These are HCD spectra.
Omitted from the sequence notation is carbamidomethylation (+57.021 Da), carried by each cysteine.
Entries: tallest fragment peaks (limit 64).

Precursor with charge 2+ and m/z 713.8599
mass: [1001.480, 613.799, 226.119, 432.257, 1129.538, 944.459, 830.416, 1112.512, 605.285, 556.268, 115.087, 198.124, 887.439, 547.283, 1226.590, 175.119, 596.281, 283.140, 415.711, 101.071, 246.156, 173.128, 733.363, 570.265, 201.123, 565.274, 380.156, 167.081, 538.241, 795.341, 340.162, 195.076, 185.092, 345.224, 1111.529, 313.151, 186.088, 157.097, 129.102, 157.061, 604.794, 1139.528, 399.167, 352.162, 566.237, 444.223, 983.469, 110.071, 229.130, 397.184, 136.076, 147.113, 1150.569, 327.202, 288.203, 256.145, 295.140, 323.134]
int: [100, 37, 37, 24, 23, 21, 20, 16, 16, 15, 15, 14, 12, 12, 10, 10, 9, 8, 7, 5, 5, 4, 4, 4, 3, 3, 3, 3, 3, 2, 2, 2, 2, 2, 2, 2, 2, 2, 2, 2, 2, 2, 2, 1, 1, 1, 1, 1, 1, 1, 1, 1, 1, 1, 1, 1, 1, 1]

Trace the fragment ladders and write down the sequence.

With a charge of 2+, the precursor at m/z 713.8599 amounts to 1425.705 Da as a neutral molecule.

Start at 19.018 (water plus a proton) and follow the y series from the C-terminus:
y1 175.119: +156.101 = R
y2 246.156: +71.037 = A
y3 345.224: +99.068 = V
y4 432.257: +87.033 = S
y5 547.283: +115.026 = D
y6 733.363: +186.080 = W
y7 830.416: +97.053 = P
y8 887.439: +57.023 = G
y9 944.459: +57.020 = G
y10 1001.480: +57.021 = G
y11 1129.538: +128.058 = Q
y12 1226.590: +97.052 = P
Interval from the last y ion to the full peptide (MH+): 200.12 = a gap (could be L/I + S, or T + V, in either order)

What the steps support is [gap 200.12]PQGGGPWDSVAR; they leave the rest open.

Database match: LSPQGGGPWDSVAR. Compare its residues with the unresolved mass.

Gap 200.12 -> LS (200.116)
Calculated mass 1425.700 Da; observed 1425.705 Da.

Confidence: 99%
Peak labels:
1001.48  y10
613.80  y12^2+
226.12  internal-PQ
432.26  y4
1129.54  y11
944.46  y9
830.42  y7
1112.51  y11-17
605.29  y12-17^2+
556.27  y11-18^2+
198.12  internal-PQ-28
887.44  y8
547.28  y5
1226.59  y12
175.12  y1
283.14  internal-PQG
415.71  y7^2+
101.07  Q immonium
246.16  y2
173.13  a2
733.36  y6
201.12  b2
565.27  y11^2+
167.08  internal-SP-18
340.16  internal-PQGG
185.09  internal-SP
345.22  y3
1111.53  y11-18
313.15  internal-SPQ
186.09  internal-QG
157.10  internal-SP-28
604.79  y12-18^2+
399.17  internal-PWD
444.22  y8^2+
983.47  y10-18
229.13  y2-17
397.18  internal-PQGGG
295.14  internal-SPQ-18